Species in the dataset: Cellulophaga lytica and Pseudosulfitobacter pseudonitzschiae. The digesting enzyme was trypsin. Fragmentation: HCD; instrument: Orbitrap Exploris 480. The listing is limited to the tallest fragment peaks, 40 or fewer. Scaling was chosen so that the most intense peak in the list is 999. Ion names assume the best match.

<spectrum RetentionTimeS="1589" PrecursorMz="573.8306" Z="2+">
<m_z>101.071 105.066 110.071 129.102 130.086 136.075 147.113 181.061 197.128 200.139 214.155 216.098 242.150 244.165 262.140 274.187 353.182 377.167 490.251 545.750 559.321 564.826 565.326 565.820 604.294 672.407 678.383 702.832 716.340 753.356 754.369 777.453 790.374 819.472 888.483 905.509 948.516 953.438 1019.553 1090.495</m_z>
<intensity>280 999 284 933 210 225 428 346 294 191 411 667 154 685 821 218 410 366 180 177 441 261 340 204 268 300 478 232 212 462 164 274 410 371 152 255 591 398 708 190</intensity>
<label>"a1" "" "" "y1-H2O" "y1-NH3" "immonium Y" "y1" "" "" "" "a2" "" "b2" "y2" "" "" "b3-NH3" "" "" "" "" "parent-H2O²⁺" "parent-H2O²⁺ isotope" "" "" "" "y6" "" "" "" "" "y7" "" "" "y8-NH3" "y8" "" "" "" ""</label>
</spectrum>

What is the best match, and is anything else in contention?
QIQVGYTLPK
Conf.: 99%
Lower-ranked matches: -

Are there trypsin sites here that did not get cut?
No, none.

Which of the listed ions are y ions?
y1, y2, y6, y7 and y8.

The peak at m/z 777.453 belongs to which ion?
The identity of the m/z 777.453 peak is y7: the last 7 residues (VGYTLPK), charge 1+.